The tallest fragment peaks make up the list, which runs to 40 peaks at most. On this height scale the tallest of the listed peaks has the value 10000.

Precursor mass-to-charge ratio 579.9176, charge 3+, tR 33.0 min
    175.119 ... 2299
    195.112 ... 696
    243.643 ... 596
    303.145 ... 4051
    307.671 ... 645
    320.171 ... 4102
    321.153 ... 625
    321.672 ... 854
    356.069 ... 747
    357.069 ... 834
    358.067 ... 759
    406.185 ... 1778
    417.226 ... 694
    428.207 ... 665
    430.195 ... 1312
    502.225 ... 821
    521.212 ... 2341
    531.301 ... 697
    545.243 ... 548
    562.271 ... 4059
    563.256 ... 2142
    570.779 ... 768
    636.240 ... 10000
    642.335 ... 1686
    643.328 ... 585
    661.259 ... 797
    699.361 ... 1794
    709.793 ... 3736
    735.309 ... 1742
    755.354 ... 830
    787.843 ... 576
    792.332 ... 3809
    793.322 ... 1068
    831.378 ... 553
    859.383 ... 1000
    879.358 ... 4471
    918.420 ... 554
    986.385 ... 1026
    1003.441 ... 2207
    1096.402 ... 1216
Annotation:
y1 +R: 175.119
y3 +C(cam)A: 406.185
y4 +D: 521.212
y5 +D: 636.240
y6 +V: 735.309
y7 +G: 792.332
y8 +S: 879.358
y10 +GC(cam): 1096.402
y12++ +PQ: 661.259
y13++ +P: 709.793
y14++ +R: 787.843
b2 +YR: 320.171
b3 +P: 417.226
b5 +PQ: 642.335
b5++: 321.672
b6 +G: 699.361
b7 +C(cam): 859.383
b7++: 430.195
b9 +SG: 1003.441
b9++: 502.225
b2-NH3: 303.145
internal-PP: 195.112
Sequence: YRPPQGC(cam)SGVDDC(cam)AR
Conf.: almost certain
Not ruled out: -
Elemental formula: C69H108N24O25S2
Calculated mass: 1736.7359 Da
Precursor mass error: -2.8 ppm
Bonds covered: 12 of 14

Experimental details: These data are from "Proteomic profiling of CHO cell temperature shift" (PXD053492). This one is from Cricetulus griseus. Protein cleavage by trypsin. How were the spectra acquired? On Orbitrap Eclipse, using HCD.